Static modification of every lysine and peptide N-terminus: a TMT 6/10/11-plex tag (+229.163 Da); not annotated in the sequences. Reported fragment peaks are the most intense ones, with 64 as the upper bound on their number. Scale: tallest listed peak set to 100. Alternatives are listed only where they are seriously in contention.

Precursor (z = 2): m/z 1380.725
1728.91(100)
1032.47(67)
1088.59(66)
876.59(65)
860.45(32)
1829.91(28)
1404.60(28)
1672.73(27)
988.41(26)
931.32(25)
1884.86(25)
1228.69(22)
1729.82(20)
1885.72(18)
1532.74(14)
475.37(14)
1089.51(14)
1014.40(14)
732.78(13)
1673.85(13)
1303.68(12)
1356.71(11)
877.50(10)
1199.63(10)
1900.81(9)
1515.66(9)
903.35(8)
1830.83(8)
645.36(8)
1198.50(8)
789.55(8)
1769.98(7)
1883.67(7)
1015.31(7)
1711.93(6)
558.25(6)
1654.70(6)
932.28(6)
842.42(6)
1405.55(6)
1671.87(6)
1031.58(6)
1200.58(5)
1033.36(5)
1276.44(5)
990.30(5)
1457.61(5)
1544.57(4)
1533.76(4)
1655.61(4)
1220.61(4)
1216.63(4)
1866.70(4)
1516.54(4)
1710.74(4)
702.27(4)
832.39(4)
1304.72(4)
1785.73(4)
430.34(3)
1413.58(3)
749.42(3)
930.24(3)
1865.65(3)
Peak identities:
- 475.37: y2+
- 789.55: y5+
- 876.59: y6+
- 1088.59: y8+
- 1216.63: y9+
- 1303.68: y10+
- 1404.60: y11+
- 1532.74: y12+
- 1728.91: y14+
- 1829.91: y15+
- 1900.81: y16+
- 430.34: b2+
- 558.25: b3+
- 645.36: b4+
- 860.45: b6+
- 931.32: b7+
- 1032.47: b8+
- 1228.69: b10+
- 1356.71: b11+
- 1457.61: b12+
- 1672.73: b14+
- 1769.98: b15+
- 1884.86: b16+
- 1199.63: y9-NH3+
- 1711.93: y14-NH3+
- 842.42: b6-H2O+
- 1014.40: b8-H2O+
- 1654.70: b14-H2O+
- 832.39: a6+
- 903.35: a7+
- 877.50: y6+ 13C
- 932.28: b7+ 13C
- 1015.31: b8-H2O+ 13C
- 1033.36: b8+ 13C
- 1089.51: y8+ 13C
- 1304.72: y10+ 13C
- 1405.55: y11+ 13C
- 1533.76: y12+ 13C
- 1655.61: b14-H2O+ 13C
- 1673.85: b14+ 13C
- 1729.82: y14+ 13C
- 1830.83: y15+ 13C
- 1885.72: b16+ 13C
Peptide: EAQSSQATPVQTSQPDSSNIVK, probability 0.99
Intensity explained: 85%
Cleavages seen: 15 of 21
Precursor neutral mass: 2759.435 Da

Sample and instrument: Species of origin: Homo sapiens. Sample details: strain: HEK293T; material: cells; extract: streptavidin pull-down of biotinylated proteins; mixed conditions: BioID2 alone, BioID2-polyGP, -polyGA, -polyPA, -polyGR, -polyPR, pools. Proteins were digested with trypsin. How were the spectra acquired? On Orbitrap Fusion Lumos, using CID. The fragment scans are low resolution (about ±0.5 m/z).